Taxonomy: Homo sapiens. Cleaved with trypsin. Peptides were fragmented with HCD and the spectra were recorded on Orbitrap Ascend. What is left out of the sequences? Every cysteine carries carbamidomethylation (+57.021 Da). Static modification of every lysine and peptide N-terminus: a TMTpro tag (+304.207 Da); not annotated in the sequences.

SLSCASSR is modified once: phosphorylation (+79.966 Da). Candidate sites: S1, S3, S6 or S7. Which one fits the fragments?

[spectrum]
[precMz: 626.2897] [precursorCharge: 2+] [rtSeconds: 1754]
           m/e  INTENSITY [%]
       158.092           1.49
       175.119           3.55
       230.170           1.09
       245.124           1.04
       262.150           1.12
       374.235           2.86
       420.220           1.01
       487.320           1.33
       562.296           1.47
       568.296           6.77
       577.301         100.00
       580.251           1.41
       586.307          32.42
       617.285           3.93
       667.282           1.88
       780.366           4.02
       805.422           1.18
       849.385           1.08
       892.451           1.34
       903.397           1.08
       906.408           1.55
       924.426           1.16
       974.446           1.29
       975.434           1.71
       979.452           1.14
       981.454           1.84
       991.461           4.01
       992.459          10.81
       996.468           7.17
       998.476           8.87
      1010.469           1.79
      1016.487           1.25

The site is S1, and the peptide is written S(+79.97)LSCASSR. What is seen for y6 at 667.282 and y7 at 780.366 fits S1 and does not fit S3. Putting the modification on S1 matches y5 at 580.251, y6 at 667.282 and y7 at 780.366; putting it on S6 does not. ion(s): y5 at 580.251, y6 at 667.282 and y7 at 780.366 | fits: S1 | does not fit: S7.

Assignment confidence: confident, 99%
Explained peaks: {"577.301": "p-98^2", "780.366": "y7", "617.285": "p-18^2", "175.119": "y1", "667.282": "y6", "158.092": "y1-17", "580.251": "y5", "892.451": "b6-98", "487.320": "b2-98", "805.422": "b5-98", "262.150": "y2", "903.397": "b5", "245.124": "y2-17", "420.220": "y4"}